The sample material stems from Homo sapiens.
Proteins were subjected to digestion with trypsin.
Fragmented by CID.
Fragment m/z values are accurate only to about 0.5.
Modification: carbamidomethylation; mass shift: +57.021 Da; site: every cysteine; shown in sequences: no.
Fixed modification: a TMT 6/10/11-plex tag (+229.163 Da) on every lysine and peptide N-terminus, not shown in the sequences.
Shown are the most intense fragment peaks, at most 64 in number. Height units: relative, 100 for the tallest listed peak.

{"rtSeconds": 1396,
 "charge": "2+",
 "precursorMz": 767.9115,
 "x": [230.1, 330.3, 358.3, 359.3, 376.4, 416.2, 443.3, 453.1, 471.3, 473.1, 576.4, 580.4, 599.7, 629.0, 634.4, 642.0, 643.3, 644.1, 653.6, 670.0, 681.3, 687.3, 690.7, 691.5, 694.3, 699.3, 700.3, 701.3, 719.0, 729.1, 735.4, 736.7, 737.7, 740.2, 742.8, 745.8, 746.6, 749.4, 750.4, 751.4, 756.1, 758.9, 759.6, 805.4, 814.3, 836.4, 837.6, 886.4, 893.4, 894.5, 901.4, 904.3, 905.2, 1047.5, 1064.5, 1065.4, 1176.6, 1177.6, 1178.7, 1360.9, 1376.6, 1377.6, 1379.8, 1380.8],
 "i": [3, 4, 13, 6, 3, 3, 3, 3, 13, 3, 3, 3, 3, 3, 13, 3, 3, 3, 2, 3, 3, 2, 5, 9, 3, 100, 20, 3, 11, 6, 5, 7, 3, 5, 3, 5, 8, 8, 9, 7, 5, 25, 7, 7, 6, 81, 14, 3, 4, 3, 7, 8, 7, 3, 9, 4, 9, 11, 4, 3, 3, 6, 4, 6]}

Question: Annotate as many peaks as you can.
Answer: 359.3 -> y3, 699.3 -> y7, 901.4 -> y9, 1064.5 -> y10, 1177.6 -> y11, 358.3 -> b1, 471.3 -> b2, 634.4 -> b3, 836.4 -> b5, 893.4 -> b6, 1176.6 -> b9, 681.3 -> y7-H2O, 330.3 -> a1, 443.3 -> a2, 758.9 -> p-H2O(2+), 700.3 -> y7 M+1, 837.6 -> b5 M+1, 894.5 -> b6 M+1, 1065.4 -> y10 M+1, 1178.7 -> y11 M+1

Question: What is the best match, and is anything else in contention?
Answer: QIYSDGPGEALR
Chance of being right: 99%

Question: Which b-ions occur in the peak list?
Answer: b1, b2, b3, b5, b6 and b9.